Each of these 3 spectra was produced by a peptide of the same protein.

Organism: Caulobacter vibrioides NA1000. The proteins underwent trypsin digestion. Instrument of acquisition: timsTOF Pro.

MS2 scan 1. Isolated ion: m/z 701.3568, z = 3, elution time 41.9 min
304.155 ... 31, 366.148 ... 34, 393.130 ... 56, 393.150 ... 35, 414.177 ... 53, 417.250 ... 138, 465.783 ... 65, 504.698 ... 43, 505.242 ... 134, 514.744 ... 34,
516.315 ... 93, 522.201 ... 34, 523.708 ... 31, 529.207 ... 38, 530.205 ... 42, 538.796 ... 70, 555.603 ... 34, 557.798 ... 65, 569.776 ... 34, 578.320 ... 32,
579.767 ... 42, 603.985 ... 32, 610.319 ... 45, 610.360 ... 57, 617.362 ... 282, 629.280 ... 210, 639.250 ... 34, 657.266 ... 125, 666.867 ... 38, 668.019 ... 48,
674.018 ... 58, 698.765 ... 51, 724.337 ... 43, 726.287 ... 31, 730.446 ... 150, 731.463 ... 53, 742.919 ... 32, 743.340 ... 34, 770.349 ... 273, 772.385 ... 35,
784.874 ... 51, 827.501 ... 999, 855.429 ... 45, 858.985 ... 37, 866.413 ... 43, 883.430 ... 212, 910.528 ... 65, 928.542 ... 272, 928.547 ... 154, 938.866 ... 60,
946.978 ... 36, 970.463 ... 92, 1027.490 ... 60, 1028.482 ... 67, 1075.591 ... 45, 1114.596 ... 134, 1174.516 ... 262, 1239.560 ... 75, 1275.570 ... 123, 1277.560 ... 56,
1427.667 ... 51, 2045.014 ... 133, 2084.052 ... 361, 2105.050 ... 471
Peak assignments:
* 417.250 = y3+ +LER
* 516.315 = y4+ +V
* 617.362 = y5+ +T
* 730.446 = y6+ +L
* 827.501 = y7+ +P
* 928.547 = y8+ +T
* 1075.591 = y9+ +M[Oxidation]
* 610.319 = y11++ +SG
* 666.867 = y12++ +L
* 414.177 = b3+ +EFH
* 529.207 = b4+ +D
* 657.266 = b6+ +AG
* 770.349 = b7+ +L
* 883.430 = b8+ +L
* 970.463 = b9+ +S
* 1027.490 = b10+ +G
* 1174.516 = b11+ +M[Oxidation]
* 1275.570 = b12+ +T
* 910.528 = y8-H2O+
* 1114.596 = y10-H2O+
* 557.798 = y10-H2O++
* 578.320 = y11-CH4SO++
* 742.919 = y14-H2O++
* 639.250 = b6-H2O+
* 505.242 = b10-H2O++
* 629.280 = b12-H2O++
* 784.874 = b15-H2O++
Putative peptide: EFHDAGLLSGM[Oxidation]TPLTVLER
How sure: 99%

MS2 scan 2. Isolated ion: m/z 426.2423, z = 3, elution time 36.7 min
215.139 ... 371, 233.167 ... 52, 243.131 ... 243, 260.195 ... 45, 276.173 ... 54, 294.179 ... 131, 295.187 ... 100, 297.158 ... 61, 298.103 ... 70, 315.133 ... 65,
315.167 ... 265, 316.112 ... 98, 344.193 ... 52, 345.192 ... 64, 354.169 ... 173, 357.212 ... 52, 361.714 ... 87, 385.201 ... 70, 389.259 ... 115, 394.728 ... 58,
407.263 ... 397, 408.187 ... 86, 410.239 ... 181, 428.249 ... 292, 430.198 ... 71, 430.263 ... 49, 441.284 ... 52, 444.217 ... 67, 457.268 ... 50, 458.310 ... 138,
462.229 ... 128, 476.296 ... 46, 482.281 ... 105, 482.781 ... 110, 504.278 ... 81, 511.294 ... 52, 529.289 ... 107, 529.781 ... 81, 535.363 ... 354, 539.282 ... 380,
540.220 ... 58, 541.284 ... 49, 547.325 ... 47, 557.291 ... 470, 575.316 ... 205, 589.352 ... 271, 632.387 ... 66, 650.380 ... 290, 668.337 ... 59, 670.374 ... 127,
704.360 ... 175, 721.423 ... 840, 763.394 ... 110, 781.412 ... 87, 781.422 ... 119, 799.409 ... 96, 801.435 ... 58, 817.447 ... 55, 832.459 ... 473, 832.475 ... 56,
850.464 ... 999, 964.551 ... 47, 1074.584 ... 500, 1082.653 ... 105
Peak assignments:
* 294.179 = y2+ +FK
* 407.263 = y3+ +L
* 535.363 = y4+ +K
* 650.380 = y5+ +D
* 721.423 = y6+ +A
* 850.464 = y7+ +E
* 482.281 = y8++ +I
* 832.459 = y7-H2O+
* 1074.584 = y9-H2O+
* 557.291 = b10-NH3++
* 215.139 = int. IE-CO
* 243.131 = int. IE
* 298.103 = int. EAD-H2O
* 315.167 = int. ADK
* 316.112 = int. EAD
* 357.212 = int. DKL
* 428.249 = int. ADKL
* 504.278 = int. DKLF
* 482.781 = y8++ M+1
Putative peptide: AIEIEADKLFK
How sure: 99%

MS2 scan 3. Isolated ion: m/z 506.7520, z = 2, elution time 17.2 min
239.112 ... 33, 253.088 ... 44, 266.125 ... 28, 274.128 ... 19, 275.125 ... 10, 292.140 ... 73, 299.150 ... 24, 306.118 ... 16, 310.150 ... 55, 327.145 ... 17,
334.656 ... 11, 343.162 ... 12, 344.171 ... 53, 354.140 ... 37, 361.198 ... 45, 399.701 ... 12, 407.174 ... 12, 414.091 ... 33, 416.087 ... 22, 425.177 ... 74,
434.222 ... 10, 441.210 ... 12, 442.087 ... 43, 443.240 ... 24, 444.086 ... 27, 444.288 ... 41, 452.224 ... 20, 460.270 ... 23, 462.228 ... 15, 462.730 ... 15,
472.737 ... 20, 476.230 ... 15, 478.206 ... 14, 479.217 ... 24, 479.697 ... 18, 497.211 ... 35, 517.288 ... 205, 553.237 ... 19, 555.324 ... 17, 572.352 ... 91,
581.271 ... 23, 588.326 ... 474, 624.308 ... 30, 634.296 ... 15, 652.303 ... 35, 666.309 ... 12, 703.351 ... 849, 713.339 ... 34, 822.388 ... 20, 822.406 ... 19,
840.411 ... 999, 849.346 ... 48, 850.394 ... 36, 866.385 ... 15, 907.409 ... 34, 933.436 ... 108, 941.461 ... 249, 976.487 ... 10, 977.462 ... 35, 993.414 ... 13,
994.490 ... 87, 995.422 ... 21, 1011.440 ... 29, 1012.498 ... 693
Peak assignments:
* 361.198 = y2+ +WR
* 460.270 = y3+ +V
* 517.288 = y4+ +G
* 588.326 = y5+ +A
* 703.351 = y6+ +D
* 840.411 = y7+ +H
* 941.461 = y8+ +T
* 310.150 = b3+ +ATH
* 425.177 = b4+ +D
* 553.237 = b6+ +AG
* 652.303 = b7+ +V
* 344.171 = y2-NH3+
* 443.240 = y3-NH3+
* 822.406 = y7-H2O+
* 462.228 = y8-H2O++
* 292.140 = b3-H2O+
* 407.174 = b4-H2O+
* 478.206 = b5-H2O+
* 634.296 = b7-H2O+
* 624.308 = a7+
* 1012.498 = parent+
* 239.112 = int. TH
* 343.162 = int. DAGV
* 354.140 = int. THD
* 462.730 = y8-H2O++ M+1
Putative peptide: ATHDAGVWR
How sure: 99%

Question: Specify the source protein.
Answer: Conserved hypothetical cytosolic protein (CCNA_01139, A0A0H3C6K4).

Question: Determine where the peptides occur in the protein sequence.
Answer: ATHDAGVWR (269-277), AIEIEADKLFK (312-322), EFHDAGLLSGMTPLTVLER (576-594).

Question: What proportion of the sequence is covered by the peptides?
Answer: Covered: 39 of 607 residues = 6%.